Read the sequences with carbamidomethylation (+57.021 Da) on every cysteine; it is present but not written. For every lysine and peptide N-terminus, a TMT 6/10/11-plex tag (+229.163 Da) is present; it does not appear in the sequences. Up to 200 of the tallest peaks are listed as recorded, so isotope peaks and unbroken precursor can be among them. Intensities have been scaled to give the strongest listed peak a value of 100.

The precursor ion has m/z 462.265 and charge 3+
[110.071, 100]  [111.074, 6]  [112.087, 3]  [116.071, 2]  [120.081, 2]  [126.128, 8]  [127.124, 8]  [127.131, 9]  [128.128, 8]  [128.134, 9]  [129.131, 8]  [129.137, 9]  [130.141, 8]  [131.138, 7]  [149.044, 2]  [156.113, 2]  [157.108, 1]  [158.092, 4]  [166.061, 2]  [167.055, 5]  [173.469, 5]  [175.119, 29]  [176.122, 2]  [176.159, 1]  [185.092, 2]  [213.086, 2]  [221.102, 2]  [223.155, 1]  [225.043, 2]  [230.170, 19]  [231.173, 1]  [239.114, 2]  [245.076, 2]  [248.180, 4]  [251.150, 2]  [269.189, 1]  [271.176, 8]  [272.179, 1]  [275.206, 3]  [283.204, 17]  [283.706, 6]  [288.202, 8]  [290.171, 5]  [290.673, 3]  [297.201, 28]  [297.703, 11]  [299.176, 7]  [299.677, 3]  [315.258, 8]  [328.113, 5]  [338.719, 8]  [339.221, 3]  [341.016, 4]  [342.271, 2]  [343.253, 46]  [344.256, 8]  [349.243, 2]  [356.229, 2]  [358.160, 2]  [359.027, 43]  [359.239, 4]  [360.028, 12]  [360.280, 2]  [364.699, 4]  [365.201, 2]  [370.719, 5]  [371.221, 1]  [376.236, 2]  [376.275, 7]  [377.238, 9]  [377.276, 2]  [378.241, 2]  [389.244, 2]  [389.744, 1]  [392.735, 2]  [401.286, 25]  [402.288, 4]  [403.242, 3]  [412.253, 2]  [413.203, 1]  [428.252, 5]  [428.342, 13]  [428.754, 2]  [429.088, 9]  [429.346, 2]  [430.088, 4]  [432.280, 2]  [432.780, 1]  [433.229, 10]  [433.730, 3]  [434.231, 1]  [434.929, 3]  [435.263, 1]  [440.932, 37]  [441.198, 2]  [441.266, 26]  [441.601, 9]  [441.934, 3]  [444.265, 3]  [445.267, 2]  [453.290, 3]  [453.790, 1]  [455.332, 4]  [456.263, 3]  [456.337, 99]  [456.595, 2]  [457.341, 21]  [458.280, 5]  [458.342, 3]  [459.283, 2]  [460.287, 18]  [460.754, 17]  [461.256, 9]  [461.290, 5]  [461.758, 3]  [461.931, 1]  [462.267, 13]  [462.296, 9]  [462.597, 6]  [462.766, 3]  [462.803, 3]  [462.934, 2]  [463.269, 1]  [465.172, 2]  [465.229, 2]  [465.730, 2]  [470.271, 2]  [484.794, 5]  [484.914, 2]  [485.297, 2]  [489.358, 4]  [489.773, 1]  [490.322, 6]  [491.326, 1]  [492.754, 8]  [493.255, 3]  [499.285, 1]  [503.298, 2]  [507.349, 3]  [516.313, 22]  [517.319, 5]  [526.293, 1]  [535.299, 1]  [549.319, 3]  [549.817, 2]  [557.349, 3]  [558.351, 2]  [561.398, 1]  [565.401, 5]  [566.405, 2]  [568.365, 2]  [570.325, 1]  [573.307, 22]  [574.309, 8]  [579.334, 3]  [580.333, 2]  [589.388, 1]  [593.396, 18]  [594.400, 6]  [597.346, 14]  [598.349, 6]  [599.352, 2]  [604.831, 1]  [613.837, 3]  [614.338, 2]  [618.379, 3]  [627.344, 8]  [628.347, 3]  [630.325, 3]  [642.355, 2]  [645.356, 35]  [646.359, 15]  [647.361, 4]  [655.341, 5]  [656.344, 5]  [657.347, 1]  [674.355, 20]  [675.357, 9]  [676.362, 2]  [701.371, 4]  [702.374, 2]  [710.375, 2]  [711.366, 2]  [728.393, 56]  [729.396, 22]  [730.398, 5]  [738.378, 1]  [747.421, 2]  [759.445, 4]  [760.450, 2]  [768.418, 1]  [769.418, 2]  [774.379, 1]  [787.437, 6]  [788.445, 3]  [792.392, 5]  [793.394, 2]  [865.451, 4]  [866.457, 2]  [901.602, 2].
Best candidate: LIHM[+15.9949]EDILR
How sure: high
Mods: oxidation on M4; Backbone bonds with an ion: 8 of 8; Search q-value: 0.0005; Protein match: Putative heat shock protein (CTHT_0058070, G0SCQ6)
Fragment matches: imm H (110.071); imm H isotope (111.074); imm R-NH3 (112.087); reporter ion (126.128); reporter ion (127.124); reporter ion (127.131); reporter ion (128.128); reporter ion (128.134); reporter ion (129.131); reporter ion (129.137); reporter ion (130.141); reporter ion (131.138); y1-H2O (157.108); y1-NH3 (158.092); y1 (175.119); y1 isotope (176.122); int(IH-CO) (223.155); whole tag (230.170); whole tag isotope (231.173); int(ED) (245.076); int(IH) (251.150); y2-NH3 (271.176); y2-NH3 isotope (272.179); y2 (288.202); b3²⁺ (297.201); b3²⁺ isotope (297.703); a1 (315.258); b1 (343.253); b1 isotope (344.256); int(EDI) (358.160); b4²⁺ (370.719); b4²⁺ isotope (371.221); y3 (401.286); y3 isotope (402.288); a2 (428.342); a2 isotope (429.346); y7-CH4SO²⁺ (433.229); y7-CH4SO²⁺ isotope (433.730); y7-CH4SO²⁺ 2nd isotope (434.231); precursor-CH4SO³⁺ (440.932); precursor-CH4SO³⁺ isotope (441.266); precursor-CH4SO³⁺ 2nd isotope (441.601); precursor-CH4SO³⁺ 3rd isotope (441.934); precursor-H2O³⁺ (456.263); b2 (456.337); precursor-H2O³⁺ isotope (456.595); b2 isotope (457.341); b2 2nd isotope (458.342); precursor³⁺ (462.267); precursor³⁺ isotope (462.597); precursor³⁺ 2nd isotope (462.934); precursor³⁺ 3rd isotope (463.269); y7²⁺ (465.229); y7²⁺ isotope (465.730); b6²⁺ (492.754); b6²⁺ isotope (493.255); y4-NH3 (499.285); y4 (516.313); y4 isotope (517.319); a3 (565.401); a3 isotope (566.405); b3 (593.396); b3 isotope (594.400); y5-H2O (627.344); y5-H2O isotope (628.347); y5 (645.356); y5 isotope (646.359); y5 2nd isotope (647.361); y6-CH4SO (728.393); y6-CH4SO isotope (729.396); y6-CH4SO 2nd isotope (730.398); y6-H2O (774.379); y6 (792.392); y6 isotope (793.394); y7-CH4SO (865.451); y7-CH4SO isotope (866.457)
Looks chimeric with: LDDTIHTALR, charge 3, m/z 461.93; its peaks: y3 (359.239); b2 (458.280); y4 (460.287); b3 (573.307); y5 (597.346); b4 (674.355); b5 (787.437)

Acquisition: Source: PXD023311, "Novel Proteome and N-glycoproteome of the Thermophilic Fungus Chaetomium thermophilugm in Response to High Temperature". Species of origin: Thermochaetoides thermophila. Experimental condition: strain: CGMCC 3.17990; material: mycelium; medium: CCM medium; time: 3 days growth; temperature: 30, 50 and 55 °C mixed in one TMT set; fraction: 18. Digestion of the proteins employed trypsin. Acquisition: HCD on Q Exactive Plus.